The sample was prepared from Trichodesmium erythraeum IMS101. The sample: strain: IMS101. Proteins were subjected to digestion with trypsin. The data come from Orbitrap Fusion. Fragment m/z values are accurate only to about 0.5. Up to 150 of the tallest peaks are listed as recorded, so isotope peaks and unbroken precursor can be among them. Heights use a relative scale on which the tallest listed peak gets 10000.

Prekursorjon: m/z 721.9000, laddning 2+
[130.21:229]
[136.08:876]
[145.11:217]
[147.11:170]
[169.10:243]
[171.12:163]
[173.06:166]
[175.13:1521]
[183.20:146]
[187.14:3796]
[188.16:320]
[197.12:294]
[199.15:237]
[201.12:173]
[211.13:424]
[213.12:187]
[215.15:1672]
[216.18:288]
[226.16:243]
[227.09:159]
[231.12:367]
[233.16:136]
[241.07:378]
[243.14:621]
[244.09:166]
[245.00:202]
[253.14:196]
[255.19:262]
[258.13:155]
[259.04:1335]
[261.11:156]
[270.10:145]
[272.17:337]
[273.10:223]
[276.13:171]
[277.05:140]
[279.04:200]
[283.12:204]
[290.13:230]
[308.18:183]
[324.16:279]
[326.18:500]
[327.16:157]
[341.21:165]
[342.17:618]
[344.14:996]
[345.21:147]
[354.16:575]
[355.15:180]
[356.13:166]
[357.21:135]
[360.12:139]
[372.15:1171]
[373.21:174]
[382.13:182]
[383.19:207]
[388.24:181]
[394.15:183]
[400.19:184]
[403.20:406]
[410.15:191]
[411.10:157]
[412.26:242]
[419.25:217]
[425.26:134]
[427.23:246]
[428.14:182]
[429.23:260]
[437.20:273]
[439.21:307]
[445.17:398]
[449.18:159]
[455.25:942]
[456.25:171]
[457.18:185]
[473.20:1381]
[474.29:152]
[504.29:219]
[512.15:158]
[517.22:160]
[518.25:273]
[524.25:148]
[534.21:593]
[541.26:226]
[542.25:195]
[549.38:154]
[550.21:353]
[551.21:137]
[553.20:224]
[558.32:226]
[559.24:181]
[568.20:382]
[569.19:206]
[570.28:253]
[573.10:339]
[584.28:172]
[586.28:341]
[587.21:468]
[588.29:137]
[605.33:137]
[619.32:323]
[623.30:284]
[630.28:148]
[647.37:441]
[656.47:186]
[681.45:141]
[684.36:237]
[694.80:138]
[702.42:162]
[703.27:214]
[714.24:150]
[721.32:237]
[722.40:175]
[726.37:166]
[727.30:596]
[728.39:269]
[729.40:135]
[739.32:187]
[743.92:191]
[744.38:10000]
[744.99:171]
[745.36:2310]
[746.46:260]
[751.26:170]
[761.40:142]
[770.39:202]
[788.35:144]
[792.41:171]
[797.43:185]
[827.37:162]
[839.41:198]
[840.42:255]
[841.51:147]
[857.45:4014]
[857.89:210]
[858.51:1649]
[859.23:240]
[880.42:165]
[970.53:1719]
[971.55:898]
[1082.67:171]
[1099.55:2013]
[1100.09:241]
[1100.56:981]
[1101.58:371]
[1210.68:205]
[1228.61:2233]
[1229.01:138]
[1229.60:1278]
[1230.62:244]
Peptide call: TLEEILPLMIDR
Reliability: very strong
Mods: none; Chemical formula: C64H111N15O20S; Calculated monoisotopic mass: 1441.7851 Da; Explained intensity: 53%; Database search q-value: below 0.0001; From protein: Precorrin-4 C11-methyltransferase (Tery_1552, Q115J2); Protein's organism: Trichodesmium erythraeum; Order not shown by the fragments: T1-L2
Assigned peaks: 175.13: y1; 187.14: a2; 197.12: b2-18; 215.15: b2; 272.17: y2-18; 290.13: y2; 326.18: b3-18; 344.14: b3; 403.20: y3; 429.23: y7(2+); 445.17: a4; 455.25: b4-18; 456.25: b4-18 M+1; 473.20: b4; 474.29: b4 M+1; 534.21: y4; 558.32: a5; 568.20: b5-18; 586.28: b5; 647.37: y5; 727.30: y6-17; 728.39: y6-17 M+1; 744.38: y6; 840.42: y7-17; 841.51: y7-17 M+1; 857.45: y7; 970.53: y8; 971.55: y8 M+1; 1099.55: y9; 1210.68: y10-18; 1228.61: y10